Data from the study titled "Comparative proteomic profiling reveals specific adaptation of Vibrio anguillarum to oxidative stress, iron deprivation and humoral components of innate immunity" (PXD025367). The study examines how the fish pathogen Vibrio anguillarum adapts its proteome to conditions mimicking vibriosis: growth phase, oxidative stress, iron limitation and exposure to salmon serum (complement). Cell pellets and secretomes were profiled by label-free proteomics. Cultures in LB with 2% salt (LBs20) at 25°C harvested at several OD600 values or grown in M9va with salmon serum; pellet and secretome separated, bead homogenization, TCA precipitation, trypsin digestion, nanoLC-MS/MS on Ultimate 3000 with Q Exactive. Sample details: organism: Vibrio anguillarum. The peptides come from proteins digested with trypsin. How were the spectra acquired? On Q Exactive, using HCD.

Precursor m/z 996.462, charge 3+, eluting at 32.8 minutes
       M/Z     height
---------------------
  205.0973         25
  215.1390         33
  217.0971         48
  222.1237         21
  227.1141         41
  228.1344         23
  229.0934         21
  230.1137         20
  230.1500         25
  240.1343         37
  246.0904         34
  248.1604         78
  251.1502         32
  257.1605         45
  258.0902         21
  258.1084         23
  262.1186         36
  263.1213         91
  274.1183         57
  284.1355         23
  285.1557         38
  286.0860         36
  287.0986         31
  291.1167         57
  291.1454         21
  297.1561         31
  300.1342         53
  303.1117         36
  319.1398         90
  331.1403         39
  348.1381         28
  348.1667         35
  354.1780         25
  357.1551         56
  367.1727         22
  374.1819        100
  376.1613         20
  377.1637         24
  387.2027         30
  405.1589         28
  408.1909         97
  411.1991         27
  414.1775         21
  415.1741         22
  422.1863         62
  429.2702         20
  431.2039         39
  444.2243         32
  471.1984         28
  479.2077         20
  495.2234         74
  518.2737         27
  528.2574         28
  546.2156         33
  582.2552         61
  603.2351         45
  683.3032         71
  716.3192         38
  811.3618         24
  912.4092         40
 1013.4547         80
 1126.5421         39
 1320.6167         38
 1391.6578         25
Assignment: GMGGFGGGLGSLGGGDFATAGHLTTQTSSC[Carbamidomethyl]TK
How sure: fairly high, 90%
Modifications: carbamidomethylation on C30
Molecular formula: C124H195N37O45S2
Calculated monoisotopic mass: 2986.3549 Da
Explained intensity: 43%
Bonds covered: 13 of 31
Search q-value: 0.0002
Observed mass: 2986.364 Da
Peak labels: 408.1909 (y3+), 319.1398 (internal GGFG), 1013.4547 (y9+), 248.1604 (y2+), 495.2234 (y4+), 683.3032 (y6+), 582.2552 (y5+), 603.2351 (b8-H2O+), 912.4092 (y8+), 1126.5421 (y10+), 716.3192 (b9-H2O+), 1320.6167 (y12+), 285.1557 (internal GGGL), 303.1117 (b4+), 262.1186 (internal GGF), 246.0904 (b3+), 546.2156 (b7-H2O+), 287.0986 (internal GGGD), 230.1500 (y2-H2O+), 1391.6578 (y13+), 811.3618 (y7+), 228.1344 (internal GGL), 367.1727 (internal TAGH), 230.1137 (internal TAG)